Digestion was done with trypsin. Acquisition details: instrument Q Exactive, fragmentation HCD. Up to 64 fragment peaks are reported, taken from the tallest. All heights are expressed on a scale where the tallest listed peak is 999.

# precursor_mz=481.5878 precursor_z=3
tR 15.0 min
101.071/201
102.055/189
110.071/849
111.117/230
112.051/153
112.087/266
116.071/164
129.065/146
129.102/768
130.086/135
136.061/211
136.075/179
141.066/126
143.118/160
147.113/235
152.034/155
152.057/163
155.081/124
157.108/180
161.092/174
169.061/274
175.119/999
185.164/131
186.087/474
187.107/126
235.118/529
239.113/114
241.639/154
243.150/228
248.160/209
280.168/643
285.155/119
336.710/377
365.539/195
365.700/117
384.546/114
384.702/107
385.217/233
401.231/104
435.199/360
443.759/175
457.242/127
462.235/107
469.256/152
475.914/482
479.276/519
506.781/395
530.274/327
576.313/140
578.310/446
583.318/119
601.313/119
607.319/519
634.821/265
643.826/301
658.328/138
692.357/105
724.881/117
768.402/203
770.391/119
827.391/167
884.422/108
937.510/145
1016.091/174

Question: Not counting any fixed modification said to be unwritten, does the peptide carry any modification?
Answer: No, none to report.

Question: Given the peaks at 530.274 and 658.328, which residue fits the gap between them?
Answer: The residue matching the gap of 128.054 is glutamine (Q), residue mass 128.059.

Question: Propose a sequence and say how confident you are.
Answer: RMIEQPELRDR
How sure: 99%
Next best: none

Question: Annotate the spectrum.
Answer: 175.119 is y1 | 280.168 is y4++ | 457.242 is y7++ | 578.310 is y9++ | 643.826 is y10++ | 401.231 is b3 | 530.274 is b4 | 658.328 is b5 | 884.422 is b7 | 634.821 is b10++ | 157.108 is y1-H2O | 768.402 is y6-NH3 | 384.702 is y6-NH3++ | 475.914 is precursor-NH3+++ | 385.217 is internal LRD | 101.071 is Imm-Q | 102.055 is Imm-E | 112.087 is Imm-R-NH3